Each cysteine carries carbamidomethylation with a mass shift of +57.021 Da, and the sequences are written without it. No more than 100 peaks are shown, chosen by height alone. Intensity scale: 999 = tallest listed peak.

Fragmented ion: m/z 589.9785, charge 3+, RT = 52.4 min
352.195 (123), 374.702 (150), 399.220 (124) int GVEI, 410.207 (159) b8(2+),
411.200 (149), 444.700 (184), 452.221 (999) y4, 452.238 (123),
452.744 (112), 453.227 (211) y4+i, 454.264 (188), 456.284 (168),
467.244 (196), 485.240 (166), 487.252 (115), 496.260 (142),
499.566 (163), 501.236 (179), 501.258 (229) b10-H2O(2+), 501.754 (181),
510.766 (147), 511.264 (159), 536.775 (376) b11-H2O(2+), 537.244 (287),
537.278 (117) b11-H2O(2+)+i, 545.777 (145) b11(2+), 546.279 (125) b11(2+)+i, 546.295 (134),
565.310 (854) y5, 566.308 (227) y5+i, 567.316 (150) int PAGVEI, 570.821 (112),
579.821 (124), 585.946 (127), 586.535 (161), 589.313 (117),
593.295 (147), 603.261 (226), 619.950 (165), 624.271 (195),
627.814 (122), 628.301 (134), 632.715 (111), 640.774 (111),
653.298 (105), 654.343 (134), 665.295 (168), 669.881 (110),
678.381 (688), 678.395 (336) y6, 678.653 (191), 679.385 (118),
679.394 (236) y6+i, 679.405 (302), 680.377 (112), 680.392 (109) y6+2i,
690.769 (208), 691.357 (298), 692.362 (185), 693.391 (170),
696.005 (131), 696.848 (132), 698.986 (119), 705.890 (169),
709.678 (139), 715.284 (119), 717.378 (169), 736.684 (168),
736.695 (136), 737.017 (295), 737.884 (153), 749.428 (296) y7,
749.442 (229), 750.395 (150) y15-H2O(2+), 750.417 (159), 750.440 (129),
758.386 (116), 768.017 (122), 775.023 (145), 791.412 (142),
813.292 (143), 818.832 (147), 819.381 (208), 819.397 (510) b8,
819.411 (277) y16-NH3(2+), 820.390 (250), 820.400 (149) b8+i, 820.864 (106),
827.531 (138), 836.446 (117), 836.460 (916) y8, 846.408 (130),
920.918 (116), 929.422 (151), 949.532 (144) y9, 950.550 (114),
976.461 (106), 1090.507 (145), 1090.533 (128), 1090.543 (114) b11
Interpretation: LHDPAGVEISAILYGGR
Estimated probability: 90%
Other possibilities: none
Molecular formula: C79H126N22O24
Precursor error: -10.1 ppm
Intensity explained: 36%
Bond coverage: 6 of 16
Taxon: Candidatus Lokiarchaeum

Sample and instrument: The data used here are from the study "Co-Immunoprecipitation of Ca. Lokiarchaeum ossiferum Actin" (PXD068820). Sampled organism(s): Candidatus Lokiarchaeum ossiferum. Experimental condition: material: formaldehyde-crosslinked cell lysate; treatment: anti-Lokiactin antibody pull-down; extract: immunoprecipitation, on-bead digest. Proteins were cut into peptides with trypsin. The instrument was timsTOF HT.